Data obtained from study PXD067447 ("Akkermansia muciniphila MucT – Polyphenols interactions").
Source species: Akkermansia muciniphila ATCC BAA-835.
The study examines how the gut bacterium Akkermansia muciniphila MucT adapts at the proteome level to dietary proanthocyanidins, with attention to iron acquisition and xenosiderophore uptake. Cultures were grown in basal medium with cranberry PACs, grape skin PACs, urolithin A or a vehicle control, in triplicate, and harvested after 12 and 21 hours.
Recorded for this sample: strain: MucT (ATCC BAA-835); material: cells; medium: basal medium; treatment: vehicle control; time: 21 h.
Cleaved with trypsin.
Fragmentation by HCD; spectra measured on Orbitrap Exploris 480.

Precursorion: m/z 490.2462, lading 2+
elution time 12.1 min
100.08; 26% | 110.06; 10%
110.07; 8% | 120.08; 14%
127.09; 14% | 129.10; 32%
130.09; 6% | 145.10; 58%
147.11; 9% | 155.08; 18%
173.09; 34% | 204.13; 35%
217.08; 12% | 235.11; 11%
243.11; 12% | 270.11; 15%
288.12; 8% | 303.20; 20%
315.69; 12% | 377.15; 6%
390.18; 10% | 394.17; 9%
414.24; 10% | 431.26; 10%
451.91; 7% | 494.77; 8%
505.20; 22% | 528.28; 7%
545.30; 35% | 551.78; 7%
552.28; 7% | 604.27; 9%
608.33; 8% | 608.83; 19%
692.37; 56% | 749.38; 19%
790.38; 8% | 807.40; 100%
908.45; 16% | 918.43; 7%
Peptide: ATDFNQVGK (0.99)
Matched intensity: 75%
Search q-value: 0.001
Protein's organism: Akkermansia muciniphila
Observed mass: 978.478 Da
Stretches of unproven order: none
Peak annotations: 120.08: immonium F, 129.10: y_1-H2O, 130.09: y_1-NH3, 145.10: a_2, 147.11: y_1, 155.08: b_2-H2O, 173.09: b_2, 204.13: y_2, 217.08: int(TD), 243.11: int(NQ), 270.11: b_3-H2O, 288.12: b_3, 303.20: y_3, 377.15: int(DFN), 390.18: int(FNQ), 414.24: y_4-NH3, 431.26: y_4, 505.20: int(DFNQ), 528.28: y_5-NH3, 545.30: y_5, 692.37: y_6, 790.38: y_7-NH3, 807.40: y_7, 908.45: y_8